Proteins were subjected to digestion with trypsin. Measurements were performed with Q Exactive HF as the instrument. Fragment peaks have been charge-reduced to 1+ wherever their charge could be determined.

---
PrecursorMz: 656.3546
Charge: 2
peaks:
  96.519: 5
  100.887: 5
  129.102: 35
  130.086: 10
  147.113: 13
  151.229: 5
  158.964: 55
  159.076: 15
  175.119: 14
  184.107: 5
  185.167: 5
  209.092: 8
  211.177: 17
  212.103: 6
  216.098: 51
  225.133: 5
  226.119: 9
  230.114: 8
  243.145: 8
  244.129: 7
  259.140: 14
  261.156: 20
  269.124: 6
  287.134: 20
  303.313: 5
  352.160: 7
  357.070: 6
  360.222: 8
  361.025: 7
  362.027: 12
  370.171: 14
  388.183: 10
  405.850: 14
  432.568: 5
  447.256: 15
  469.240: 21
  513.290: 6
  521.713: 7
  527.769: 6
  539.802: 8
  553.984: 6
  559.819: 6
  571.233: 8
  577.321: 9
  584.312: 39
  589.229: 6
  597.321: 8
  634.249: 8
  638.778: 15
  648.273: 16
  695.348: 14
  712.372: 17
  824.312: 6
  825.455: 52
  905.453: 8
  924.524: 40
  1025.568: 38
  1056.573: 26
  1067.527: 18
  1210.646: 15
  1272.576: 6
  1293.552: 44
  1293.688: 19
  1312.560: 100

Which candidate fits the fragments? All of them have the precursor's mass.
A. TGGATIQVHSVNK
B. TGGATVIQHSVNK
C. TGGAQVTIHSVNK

B
Number of matched b and y ions: 14 for A, 16 for B and 12 for C.

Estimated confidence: 0.99
Peak annotations:
147.113 y1 +K
261.156 y2 +N
360.222 y3 +V
447.256 y4 +S
584.312 y5 +H
712.372 y6 +Q
825.455 y7 +I
924.524 y8 +V
1025.568 y9 +T
513.290 y9^2
577.321 y11^2 +GA
1210.646 y12 +G
159.076 b2 +TG
216.098 b3 +G
287.134 b4 +A
388.183 b5 +T
129.102 y1-H2O
130.086 y1-NH3
243.145 y2-H2O
244.129 y2-NH3
695.348 y6-NH3
539.802 y10-H2O^2
597.321 y12-NH3^2
269.124 b4-H2O
370.171 b5-H2O
469.240 b6-H2O
259.140 a4
212.103 int. GAT-H2O
230.114 int. GAT